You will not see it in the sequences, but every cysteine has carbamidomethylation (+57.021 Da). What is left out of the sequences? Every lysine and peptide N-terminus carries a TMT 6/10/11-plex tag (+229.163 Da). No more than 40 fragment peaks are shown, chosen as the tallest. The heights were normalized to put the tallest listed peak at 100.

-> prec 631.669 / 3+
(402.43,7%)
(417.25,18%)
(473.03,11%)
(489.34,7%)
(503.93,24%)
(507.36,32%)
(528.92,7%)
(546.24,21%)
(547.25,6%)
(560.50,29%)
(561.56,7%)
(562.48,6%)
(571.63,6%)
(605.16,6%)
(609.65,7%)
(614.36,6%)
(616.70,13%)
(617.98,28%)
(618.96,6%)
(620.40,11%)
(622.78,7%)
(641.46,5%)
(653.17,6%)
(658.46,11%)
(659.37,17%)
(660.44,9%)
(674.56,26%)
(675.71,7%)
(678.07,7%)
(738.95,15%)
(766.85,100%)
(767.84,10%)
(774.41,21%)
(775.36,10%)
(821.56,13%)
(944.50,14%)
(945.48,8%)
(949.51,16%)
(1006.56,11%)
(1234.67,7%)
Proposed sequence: LEVSYQGLDIENQR (confidence 99%)
PTMs: only the fixed ones
Chemical formula: C79[13C]4H134N21[15N]O28
Theoretical neutral mass: 1891.9842 Da
Explained intensity: 72%
Bonds covered: 8 of 13
From protein: Girdin (CCDC88A, Q3V6T2)
Location: 754-767
Species: Homo sapiens
Ions assigned: 766.85: y13-H2O++, 560.50: b8++, 617.98: b9++, 674.56: b10++, 503.93: b7++, 546.24: y4, 774.41: y6, 417.25: y3, 659.37: y5, 949.51: b6, 738.95: b11++, 944.50: y8, 821.56: b5, 658.46: b4, 473.03: y8++, 1006.56: b7, 775.36: y6 M+1, 660.44: y5 M+1, 945.48: y8 M+1, 1234.67: b9, 547.25: y4 M+1

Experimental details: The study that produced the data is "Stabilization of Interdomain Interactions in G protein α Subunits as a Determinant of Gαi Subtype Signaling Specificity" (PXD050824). The sample analysed here came from Homo sapiens. Protease: trypsin. MS/MS on Orbitrap Fusion, fragmentation by CID. MS2 resolution: low (0.5 m/z tolerance).